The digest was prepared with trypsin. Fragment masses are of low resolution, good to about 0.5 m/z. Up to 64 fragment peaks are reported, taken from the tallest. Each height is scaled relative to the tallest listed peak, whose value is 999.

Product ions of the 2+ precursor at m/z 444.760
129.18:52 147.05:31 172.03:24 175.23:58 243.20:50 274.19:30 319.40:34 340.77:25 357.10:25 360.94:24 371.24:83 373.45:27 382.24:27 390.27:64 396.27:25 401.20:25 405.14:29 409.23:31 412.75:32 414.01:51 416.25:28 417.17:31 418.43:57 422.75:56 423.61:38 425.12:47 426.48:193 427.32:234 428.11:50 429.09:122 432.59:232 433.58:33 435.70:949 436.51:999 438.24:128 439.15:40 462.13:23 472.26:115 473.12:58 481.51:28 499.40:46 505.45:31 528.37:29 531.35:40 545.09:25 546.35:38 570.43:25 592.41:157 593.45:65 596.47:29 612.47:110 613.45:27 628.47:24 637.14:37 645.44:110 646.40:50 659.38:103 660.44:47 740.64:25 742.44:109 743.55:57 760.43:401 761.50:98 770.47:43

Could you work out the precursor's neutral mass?
887.505 Da, i.e. (m/z − 1.00728) × 2.

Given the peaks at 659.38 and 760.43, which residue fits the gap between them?
Subtraction gives 101.05, which matches the residue mass of threonine (T) (101.05).

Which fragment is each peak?
parent-H2O(2+) = 435.70; y7 = 760.43; b7 = 742.44; y6 = 659.38; y7 isotope = 761.50; y6 isotope = 660.44; y5 = 546.35; y1 = 147.05; y5-H2O = 528.37; b5 = 570.43; y4-NH3 = 401.20

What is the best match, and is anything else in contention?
{"KTLQVGDK": "95%"}